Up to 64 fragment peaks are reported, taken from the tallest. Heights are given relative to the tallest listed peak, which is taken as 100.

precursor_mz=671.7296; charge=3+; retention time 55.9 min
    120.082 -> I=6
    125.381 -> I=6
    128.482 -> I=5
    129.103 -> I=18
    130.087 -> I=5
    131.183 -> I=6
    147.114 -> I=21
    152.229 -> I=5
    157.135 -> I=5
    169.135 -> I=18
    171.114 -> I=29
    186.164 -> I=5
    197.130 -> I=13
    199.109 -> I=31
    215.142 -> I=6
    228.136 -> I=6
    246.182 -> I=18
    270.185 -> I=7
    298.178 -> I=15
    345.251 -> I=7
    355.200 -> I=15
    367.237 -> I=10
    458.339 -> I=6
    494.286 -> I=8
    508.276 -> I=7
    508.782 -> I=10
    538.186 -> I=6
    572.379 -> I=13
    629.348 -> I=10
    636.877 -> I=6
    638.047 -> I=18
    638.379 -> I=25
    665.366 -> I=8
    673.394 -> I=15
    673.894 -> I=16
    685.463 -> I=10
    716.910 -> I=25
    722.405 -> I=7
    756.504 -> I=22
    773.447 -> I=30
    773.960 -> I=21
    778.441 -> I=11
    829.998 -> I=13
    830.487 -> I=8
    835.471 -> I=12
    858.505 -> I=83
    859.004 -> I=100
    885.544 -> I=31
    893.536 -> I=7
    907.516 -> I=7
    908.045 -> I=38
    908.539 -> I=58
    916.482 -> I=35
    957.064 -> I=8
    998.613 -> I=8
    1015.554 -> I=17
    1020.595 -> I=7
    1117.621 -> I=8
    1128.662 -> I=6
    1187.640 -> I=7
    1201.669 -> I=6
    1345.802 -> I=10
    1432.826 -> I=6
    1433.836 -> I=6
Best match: TPVGLISPEVLEALNLVVK, carrying a sodium ion in place of a proton (+21.982 Da) at an undetermined site [0.90]
Source protein: Sulfite reductase, assimilatory-type (C3Y92_10065, A0A4V0YQU8)
Assignments: y16²⁺ M+1 = 859.004 | y16²⁺ = 858.505 | y17²⁺ M+1 = 908.539 | y17²⁺ = 908.045 | b9 = 916.482 | y8 = 885.544 | b2 = 199.109 | y14²⁺ = 773.447 | a2 = 171.114 | y18³⁺ M+1 = 638.379 | y13²⁺ = 716.910 | y7 = 756.504 | y1 = 147.114 | y1-H2O = 129.103 | y18³⁺ = 638.047 | y2 = 246.182 | PV-CO internal = 169.135 | b10 = 1015.554 | y12²⁺ M+1 = 673.894 | b3 = 298.178 | y12²⁺ = 673.394 | b4 = 355.200 | PV internal = 197.130 | y15²⁺ = 829.998 | y5 = 572.379 | PVGL internal = 367.237 | y12 = 1345.802 | y6 = 685.463 | a3 = 270.185 | y3 = 345.251 | y13 M+1 = 1433.836 | LN internal = 228.136 | y13 = 1432.826 | y4 = 458.339 | y1-NH3 = 130.087

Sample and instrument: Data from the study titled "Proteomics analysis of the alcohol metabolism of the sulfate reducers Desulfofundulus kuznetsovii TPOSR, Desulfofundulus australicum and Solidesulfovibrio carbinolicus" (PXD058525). Label-free proteomics of sulfate-reducing bacteria grown on different alcohols as electron donors, with lactate as a non-alcohol control, to identify the alcohol dehydrogenases and aldehyde oxidoreductases used. Desulfofundulus kuznetsovii TPOSR was grown on methanol, ethanol, propanediols, butanol, pentanol and heptanol, with and without cobalt and vitamin B12. Desulfofundulus australicum and Solidesulfovibrio carbinolicus were grown on methanol, ethanol and lactate, in biological triplicates. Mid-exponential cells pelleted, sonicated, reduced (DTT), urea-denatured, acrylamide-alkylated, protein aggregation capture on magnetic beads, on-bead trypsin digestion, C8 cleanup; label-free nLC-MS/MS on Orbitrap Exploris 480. Conditions of this sample: material: cells; genotype: wild type; treatment: electron donor: methanol; dose: 20 mM; medium: sulfate basal medium with cobalt and vitamin B12; time: mid-exponential phase. The digesting enzyme was trypsin. Fragment spectra were generated by HCD and measured on Orbitrap Exploris 480.